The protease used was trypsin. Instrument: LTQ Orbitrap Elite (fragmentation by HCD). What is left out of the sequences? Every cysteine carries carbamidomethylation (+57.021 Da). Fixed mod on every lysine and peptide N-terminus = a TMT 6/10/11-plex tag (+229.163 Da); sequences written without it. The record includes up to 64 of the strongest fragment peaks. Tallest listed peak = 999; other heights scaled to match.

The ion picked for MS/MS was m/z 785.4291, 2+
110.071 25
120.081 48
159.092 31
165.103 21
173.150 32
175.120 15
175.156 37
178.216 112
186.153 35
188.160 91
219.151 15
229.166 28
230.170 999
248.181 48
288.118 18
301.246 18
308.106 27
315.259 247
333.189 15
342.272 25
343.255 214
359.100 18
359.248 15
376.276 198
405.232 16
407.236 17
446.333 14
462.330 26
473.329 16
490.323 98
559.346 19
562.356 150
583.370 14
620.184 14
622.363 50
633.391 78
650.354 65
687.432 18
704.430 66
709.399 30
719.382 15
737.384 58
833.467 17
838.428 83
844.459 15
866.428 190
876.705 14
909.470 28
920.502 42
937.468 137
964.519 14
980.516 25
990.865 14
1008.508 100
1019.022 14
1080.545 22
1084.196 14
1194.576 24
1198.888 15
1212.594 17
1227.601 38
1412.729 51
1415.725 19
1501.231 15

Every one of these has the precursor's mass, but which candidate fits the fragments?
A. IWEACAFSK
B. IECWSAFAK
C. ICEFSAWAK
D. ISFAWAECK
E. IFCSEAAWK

E, IFCSEAAWK. How many b and y ions match? 4 for A, 4 for B, 8 for C, 4 for D and 16 for E.

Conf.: 0.99
Peak assignments:
  120.081 imm(F)
  159.092 imm(W)
  230.170 whole tag
  288.118 int(SEA)
  308.106 int(FC)
  315.259 a1
  343.255 b1
  359.248 y1-17
  376.276 y1
  462.330 a2
  490.323 b2
  562.356 y2
  622.363 a3
  633.391 y3
  650.354 b3
  704.430 y4
  719.382 b4-18
  737.384 b4
  833.467 y5
  838.428 a5
  866.428 b5
  909.470 a6
  920.502 y6
  937.468 b6
  1008.508 b7
  1080.545 y7
  1194.576 b8
  1227.601 y8